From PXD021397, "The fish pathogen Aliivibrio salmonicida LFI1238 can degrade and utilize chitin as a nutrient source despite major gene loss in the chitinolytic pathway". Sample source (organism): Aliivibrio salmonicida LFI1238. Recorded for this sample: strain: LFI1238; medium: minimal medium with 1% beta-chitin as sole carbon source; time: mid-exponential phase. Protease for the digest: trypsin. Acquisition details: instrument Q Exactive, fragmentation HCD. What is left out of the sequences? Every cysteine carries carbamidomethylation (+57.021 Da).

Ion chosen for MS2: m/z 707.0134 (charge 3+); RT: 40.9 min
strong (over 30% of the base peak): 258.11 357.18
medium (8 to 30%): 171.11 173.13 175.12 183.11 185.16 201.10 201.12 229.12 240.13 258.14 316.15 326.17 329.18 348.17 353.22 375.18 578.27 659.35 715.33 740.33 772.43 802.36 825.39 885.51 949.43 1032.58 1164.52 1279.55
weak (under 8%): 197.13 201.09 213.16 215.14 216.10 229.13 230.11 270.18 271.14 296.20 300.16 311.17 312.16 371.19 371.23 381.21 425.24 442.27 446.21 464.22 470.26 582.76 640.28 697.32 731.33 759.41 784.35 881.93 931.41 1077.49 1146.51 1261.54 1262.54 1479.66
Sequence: GAEVIGISIDSQFSHNAW[Dioxidation]R
Confidence: 0.90
Alternative assignments: nothing close
Elemental formula: C92H139N27O31
Calculated monoisotopic mass: 2118.0130 Da
Backbone bonds with an ion: 13 of 18
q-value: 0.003
Protein match: Thioredoxin peroxidase (VSAL_I2441, B6EK71)
Protein positions: 68-86
Matched peaks: b3 at 258.11, b4 at 357.18, y1 at 175.12, y2-H2O at 375.18, int(IS) at 201.12, a4 at 329.18, int(IS-CO) at 173.13, int(EV) at 229.12, y6 at 802.36, int(GIS) at 258.14, y10 at 1279.55, y7 at 949.43, int(IG) at 171.11, y12²⁺ at 740.33, int(IS-H2O) at 183.11, y9 at 1164.52, y14²⁺ at 825.39, y4 at 578.27, int(GIS-H2O) at 240.13, int(SID) at 316.15, y5 at 715.33, int(VI-CO) at 185.16, y3-H2O at 446.21, y9²⁺ at 582.76, y10-H2O M+1 at 1262.54, y12 at 1479.66, y10²⁺ at 640.28, a5 at 442.27, int(VIG) at 270.18, int(SQ) at 216.10, a3 at 230.11, y10-H2O at 1261.54, int(AE) at 201.09, y8 at 1077.49, y15²⁺ at 881.93, y6-H2O at 784.35, int(IGIS) at 371.23, int(VI) at 213.16, y9-H2O at 1146.51, y12-H2O²⁺ at 731.33, y7-H2O at 931.41, int(AEV) at 300.16, y3 at 464.22, b5 at 470.26